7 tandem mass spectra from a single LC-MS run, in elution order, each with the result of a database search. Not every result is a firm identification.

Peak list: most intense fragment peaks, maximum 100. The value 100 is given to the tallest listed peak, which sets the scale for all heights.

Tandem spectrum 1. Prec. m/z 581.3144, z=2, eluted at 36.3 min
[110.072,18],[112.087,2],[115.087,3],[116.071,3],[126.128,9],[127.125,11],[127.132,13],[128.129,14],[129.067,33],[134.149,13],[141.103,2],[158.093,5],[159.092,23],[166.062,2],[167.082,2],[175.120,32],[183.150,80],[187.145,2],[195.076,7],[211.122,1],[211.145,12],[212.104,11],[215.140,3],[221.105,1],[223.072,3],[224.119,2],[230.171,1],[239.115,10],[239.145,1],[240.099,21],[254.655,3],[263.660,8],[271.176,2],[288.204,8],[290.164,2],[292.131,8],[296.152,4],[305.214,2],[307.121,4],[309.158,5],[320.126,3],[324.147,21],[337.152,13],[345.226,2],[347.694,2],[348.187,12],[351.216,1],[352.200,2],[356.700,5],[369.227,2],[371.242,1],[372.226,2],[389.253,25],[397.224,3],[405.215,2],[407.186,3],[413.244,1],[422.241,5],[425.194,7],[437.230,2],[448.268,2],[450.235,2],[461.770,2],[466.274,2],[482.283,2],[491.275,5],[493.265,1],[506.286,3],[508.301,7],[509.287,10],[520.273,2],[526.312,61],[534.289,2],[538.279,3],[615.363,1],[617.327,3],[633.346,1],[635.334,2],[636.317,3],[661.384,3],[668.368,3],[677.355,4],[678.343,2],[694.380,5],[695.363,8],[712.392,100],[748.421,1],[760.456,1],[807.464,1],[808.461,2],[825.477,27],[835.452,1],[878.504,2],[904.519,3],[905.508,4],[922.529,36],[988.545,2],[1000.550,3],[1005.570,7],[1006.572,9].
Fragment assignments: imm H at 110.07, imm R-NH3 at 112.09, y1-NH3 at 158.09, imm W at 159.09, y1 at 175.12, int(PI-CO) at 183.15, int(TL-CO) at 187.15, int(HT-CO) at 211.12, int(PI) at 211.15, a2 at 212.10, int(TL) at 215.14, int(HT-H2O) at 221.11, b2-NH3 at 223.07, int(HT) at 239.12, b2 at 240.10, y4-H2O²⁺ at 254.66, y4²⁺ at 263.66, y2-NH3 at 271.18, y2 at 288.20, int(WH-CO) at 296.15, a3 at 309.16, b3-NH3 at 320.13, int(WH) at 324.15, b3 at 337.15, y5-H2O²⁺ at 347.69, y5-NH3²⁺ at 348.19, int(HTL) at 352.20, y5²⁺ at 356.70, y3-H2O at 371.24, y3-NH3 at 372.23, y3 at 389.25, int(PIW) at 397.22, int(WHT-H2O) at 407.19, y6²⁺ at 413.24, a4 at 422.24, int(WHT) at 425.19, int(IWH) at 437.23, b4 at 450.24, y7²⁺ at 461.77, y4-H2O at 508.30, y4-NH3 at 509.29, y4 at 526.31, int(PIWH) at 534.29, int(IWHT) at 538.28, int(PIWHT) at 635.33, b5 at 636.32, y5-H2O at 694.38, y5-NH3 at 695.36, y5 at 712.39, int(PIWHTL) at 748.42, y6-H2O at 807.46, y6 at 825.48, y7-H2O at 904.52, y7-NH3 at 905.51, y7 at 922.53
Leading candidate: QQ[Ammonia-loss]PIWHTLR (confidence 0.60) / Q[Ammonia-loss]QPIWHTLR (confidence 0.15)

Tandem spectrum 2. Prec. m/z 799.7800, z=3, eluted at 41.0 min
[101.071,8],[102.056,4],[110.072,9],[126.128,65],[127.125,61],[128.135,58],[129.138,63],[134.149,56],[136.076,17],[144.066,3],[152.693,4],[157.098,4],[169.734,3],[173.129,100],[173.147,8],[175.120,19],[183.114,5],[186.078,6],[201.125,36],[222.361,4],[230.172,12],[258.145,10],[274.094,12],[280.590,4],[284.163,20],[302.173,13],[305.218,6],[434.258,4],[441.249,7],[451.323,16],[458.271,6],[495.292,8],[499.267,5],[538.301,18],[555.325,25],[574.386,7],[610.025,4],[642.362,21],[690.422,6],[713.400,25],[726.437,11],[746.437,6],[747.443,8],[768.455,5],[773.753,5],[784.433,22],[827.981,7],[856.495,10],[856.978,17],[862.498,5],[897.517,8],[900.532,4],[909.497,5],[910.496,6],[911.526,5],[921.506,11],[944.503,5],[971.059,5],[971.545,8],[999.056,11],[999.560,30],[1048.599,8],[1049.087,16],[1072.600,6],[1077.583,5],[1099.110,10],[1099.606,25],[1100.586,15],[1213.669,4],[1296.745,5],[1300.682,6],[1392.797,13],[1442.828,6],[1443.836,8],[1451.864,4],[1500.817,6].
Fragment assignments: imm E at 102.06, imm Y at 136.08, a2 at 173.13, y1 at 175.12, b2-H2O at 183.11, b2 at 201.13, int(TVG) at 258.15, b3-H2O at 284.16, b3 at 302.17, y4-NH3 at 441.25, y4 at 458.27, y5-NH3 at 538.30, y5 at 555.33, y6 at 642.36, y7 at 713.40, y8 at 784.43, y9 at 897.52, y19²⁺ at 999.06, y21²⁺ at 1099.11, y21²⁺ 13C at 1099.61, y14 at 1392.80, b14 at 1500.82
Leading candidate: TVTVGVEYRPVVAELAASPPSVR (confidence 0.99)
Calculated monoisotopic mass: 2396.3064 Da | Precursor error: +4.9 ppm | Order taken from the database: T1-V2, G5-R9, P10-E14, P20-V22

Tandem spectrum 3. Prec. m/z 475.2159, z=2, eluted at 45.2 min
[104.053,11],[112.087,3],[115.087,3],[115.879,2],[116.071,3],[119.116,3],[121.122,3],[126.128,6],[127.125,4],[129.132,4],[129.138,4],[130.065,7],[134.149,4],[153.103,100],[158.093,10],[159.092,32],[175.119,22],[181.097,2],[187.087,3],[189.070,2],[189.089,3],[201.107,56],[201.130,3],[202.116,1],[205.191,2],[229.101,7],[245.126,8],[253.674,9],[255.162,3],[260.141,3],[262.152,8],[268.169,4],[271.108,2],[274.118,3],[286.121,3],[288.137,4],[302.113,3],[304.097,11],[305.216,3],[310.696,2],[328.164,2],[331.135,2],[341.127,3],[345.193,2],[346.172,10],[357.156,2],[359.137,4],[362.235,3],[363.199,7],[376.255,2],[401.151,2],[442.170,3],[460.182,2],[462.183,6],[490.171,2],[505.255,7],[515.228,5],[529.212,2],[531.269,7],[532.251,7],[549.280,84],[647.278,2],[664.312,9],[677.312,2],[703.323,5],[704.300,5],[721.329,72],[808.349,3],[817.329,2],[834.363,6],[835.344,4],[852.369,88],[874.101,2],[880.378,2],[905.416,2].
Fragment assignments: imm M at 104.05, imm R-NH3 at 112.09, y1-NH3 at 158.09, imm W at 159.09, y1 at 175.12, int(MG) at 189.07, int(TS) at 189.09, a2 at 201.11, b2 at 229.10, y2-NH3 at 245.13, int(WT-CO) at 260.14, y2 at 262.15, int(DW-CO) at 274.12, b3 at 286.12, int(WT) at 288.14, int(DW) at 302.11, int(MGD) at 304.10, y3-H2O at 345.19, y3-NH3 at 346.17, int(GDW) at 359.14, y3 at 363.20, b4 at 401.15, int(GDWT) at 460.18, y4-H2O at 531.27, y4-NH3 at 532.25, y4 at 549.28, y5-NH3 at 647.28, y5 at 664.31, y6-H2O at 703.32, y6-NH3 at 704.30, y6 at 721.33, y7-H2O at 834.36, y7-NH3 at 835.34, y7 at 852.37
Leading candidate: PMGDWTSR (confidence 0.99)
Calculated monoisotopic mass: 948.4124 Da | Precursor error: +5.2 ppm | Peptide ends: one end was not made by the enzyme | Order taken from the database: none

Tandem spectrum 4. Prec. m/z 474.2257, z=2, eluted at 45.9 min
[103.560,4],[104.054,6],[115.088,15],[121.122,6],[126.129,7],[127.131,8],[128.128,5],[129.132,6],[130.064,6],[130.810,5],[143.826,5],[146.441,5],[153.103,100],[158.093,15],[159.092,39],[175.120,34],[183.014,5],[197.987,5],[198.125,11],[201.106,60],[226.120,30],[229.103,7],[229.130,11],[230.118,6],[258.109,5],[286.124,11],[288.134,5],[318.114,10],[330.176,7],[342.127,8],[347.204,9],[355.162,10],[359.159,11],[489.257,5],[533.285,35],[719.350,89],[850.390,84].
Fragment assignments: imm M at 104.05, y1-NH3 at 158.09, imm W at 159.09, y1 at 175.12, a2 at 201.11, b2 at 229.10, y2-NH3 at 229.13, b3 at 286.12, int(WT) at 288.13, int(MGE) at 318.11, y3-NH3 at 330.18, y3 at 347.20, y4 at 533.29, y6 at 719.35, y7 at 850.39
Leading candidate: PMGEWTAR (confidence 0.99)
Calculated monoisotopic mass: 946.4331 Da | Precursor error: +4.0 ppm | Peptide ends: one end was not made by the enzyme | Order taken from the database: T6-A7

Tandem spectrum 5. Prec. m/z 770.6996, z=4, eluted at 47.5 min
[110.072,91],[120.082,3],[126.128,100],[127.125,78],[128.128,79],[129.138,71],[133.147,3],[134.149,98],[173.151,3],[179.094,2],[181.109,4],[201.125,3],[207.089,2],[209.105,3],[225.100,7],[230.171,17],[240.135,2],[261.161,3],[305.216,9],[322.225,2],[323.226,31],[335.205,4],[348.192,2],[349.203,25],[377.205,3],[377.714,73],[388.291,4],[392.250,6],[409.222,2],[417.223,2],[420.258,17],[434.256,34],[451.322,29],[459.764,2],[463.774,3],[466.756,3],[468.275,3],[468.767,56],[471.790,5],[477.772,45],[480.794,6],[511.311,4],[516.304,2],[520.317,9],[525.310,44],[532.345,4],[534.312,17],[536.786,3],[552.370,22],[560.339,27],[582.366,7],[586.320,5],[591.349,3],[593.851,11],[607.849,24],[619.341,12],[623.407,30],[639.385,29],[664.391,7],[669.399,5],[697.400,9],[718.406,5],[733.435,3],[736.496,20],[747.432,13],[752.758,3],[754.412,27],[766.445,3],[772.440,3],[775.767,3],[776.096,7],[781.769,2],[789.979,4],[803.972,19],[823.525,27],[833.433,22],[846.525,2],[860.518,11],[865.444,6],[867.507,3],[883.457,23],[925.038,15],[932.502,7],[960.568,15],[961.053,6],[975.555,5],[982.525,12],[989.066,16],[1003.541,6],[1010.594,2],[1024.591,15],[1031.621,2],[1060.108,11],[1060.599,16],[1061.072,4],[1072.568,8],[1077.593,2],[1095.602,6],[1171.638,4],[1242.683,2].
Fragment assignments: none
Leading candidate: unidentified

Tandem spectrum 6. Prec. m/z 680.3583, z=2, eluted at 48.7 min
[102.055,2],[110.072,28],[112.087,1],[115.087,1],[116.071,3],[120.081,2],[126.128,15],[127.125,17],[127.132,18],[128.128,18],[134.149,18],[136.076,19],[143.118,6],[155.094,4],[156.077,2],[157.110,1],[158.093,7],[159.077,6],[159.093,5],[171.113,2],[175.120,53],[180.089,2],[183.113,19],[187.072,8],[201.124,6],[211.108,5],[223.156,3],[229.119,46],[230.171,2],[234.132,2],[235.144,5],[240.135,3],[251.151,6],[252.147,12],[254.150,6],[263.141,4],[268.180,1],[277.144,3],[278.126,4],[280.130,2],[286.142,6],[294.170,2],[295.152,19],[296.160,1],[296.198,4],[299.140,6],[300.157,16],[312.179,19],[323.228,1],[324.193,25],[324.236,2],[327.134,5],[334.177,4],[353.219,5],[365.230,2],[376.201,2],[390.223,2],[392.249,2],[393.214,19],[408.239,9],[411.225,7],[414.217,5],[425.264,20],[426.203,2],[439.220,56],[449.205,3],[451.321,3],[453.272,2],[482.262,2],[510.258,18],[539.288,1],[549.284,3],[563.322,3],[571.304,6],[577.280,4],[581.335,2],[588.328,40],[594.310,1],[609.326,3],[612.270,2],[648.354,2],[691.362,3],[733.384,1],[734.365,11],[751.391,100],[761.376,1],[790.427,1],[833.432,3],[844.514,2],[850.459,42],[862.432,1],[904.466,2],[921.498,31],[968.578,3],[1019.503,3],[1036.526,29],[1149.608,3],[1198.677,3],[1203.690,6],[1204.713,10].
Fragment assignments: imm H at 110.07, imm R-NH3 at 112.09, imm Y at 136.08, int(AV-CO) at 143.12, y1-H2O at 157.11, y1-NH3 at 158.09, int(DA-CO) at 159.08, int(AV) at 171.11, y1 at 175.12, a2 at 183.11, int(DA) at 187.07, int(LD-CO) at 201.12, b2 at 211.11, int(LH-CO) at 223.16, int(LD) at 229.12, int(VY-CO) at 235.14, int(LH) at 251.15, int(VY) at 263.14, int(DAV) at 286.14, y2-H2O at 294.17, y2-NH3 at 295.15, a3 at 296.20, int(YY-CO) at 299.14, int(LDA) at 300.16, y2 at 312.18, b3 at 324.19, int(YY) at 327.13, int(AVY) at 334.18, y5²⁺ at 376.20, y3-NH3 at 408.24, a4 at 411.23, int(YLH) at 414.22, y3 at 425.26, int(VYY) at 426.20, b4 at 439.22, int(DAVY) at 449.21, a5 at 482.26, b5 at 510.26, int(VYYL) at 539.29, y4-NH3 at 571.30, int(YYLH) at 577.28, a6 at 581.34, y4 at 588.33, b6 at 609.33, y5-NH3 at 734.37, y5 at 751.39, y6-NH3 at 833.43, y6 at 850.46, y7-NH3 at 904.47, y7 at 921.50, y8-NH3 at 1019.50, y8 at 1036.53, y9 at 1149.61
Leading candidate: Q[Ammonia-loss]VLDAVYYLHR (confidence 0.75)

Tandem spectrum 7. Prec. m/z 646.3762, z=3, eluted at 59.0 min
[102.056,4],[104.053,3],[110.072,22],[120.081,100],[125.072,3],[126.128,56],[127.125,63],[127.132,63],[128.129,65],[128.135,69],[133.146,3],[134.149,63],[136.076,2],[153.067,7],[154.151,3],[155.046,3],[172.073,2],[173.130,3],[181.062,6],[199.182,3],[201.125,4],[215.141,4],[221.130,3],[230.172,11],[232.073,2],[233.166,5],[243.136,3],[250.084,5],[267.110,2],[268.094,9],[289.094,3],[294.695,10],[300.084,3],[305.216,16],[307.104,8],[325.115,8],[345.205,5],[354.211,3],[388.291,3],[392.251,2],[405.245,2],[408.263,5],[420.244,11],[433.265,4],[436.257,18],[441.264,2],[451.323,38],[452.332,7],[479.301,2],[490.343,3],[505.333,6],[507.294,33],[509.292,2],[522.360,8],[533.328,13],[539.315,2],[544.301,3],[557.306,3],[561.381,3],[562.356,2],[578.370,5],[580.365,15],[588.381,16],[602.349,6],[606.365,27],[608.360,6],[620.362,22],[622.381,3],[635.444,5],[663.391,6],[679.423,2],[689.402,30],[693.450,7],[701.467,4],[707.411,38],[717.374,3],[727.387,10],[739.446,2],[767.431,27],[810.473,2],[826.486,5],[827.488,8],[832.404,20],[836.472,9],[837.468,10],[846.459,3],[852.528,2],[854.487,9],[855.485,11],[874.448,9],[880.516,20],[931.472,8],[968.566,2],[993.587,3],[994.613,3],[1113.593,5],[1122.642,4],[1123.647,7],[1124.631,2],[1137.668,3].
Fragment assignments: imm F at 120.08, b3-H2O at 392.25, b12-H2O²⁺ at 557.31, b9 at 846.46
Leading candidate: RRPPAGGGPLTAALGFSRR (confidence 0.25)

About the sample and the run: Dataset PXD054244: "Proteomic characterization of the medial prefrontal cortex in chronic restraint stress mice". Source species: Mus musculus. The sample: material: medial prefrontal cortex. Digestion protease: trypsin. Instrument used: Orbitrap Fusion Lumos.